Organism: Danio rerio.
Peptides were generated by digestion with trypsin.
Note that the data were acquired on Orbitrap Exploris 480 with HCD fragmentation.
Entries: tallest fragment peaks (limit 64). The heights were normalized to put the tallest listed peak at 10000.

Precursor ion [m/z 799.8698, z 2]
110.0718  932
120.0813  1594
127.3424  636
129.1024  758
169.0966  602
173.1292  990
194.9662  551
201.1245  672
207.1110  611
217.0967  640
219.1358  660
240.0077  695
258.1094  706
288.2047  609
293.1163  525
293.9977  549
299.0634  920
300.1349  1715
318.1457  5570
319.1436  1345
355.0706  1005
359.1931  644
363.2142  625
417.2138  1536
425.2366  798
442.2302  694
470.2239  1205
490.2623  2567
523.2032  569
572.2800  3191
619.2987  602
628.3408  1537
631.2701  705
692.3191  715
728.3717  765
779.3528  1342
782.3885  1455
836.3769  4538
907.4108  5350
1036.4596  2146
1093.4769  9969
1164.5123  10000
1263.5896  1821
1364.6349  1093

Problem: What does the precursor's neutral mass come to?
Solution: 1597.725 Da, where the mass equals 2 times (m/z − 1.00728).

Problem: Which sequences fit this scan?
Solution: FSTVAGEAGSSDTVRD (prob. 99%)

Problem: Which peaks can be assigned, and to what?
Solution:
imm F: 120.0813
internal TV-CO: 173.1292
internal TV: 201.1245
a2: 207.1110
b2-H2O: 217.0967
internal AGE: 258.1094
b3-H2O: 318.1457
internal STVA: 359.1931
b4-H2O: 417.2138
y4: 490.2623
b7: 692.3191
y7: 779.3528
y8: 836.3769
b10: 907.4108
y10: 1036.4596
y11: 1093.4769
y12: 1164.5123
y13: 1263.5896
y14: 1364.6349

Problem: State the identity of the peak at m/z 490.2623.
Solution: Peak at m/z 490.2623, assigned y4: the last 4 residues (TVRD), charge 1+.

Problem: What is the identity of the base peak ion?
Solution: m/z 1164.5123 is y12: the last 12 residues (AGEAGSSDTVRD), charge 1+.

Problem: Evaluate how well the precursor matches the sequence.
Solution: Referenced to the computed m/z of 799.8683, the error is +1.9 ppm.

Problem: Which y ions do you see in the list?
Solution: y4, y7, y8, y10, y11, y12, y13 and y14.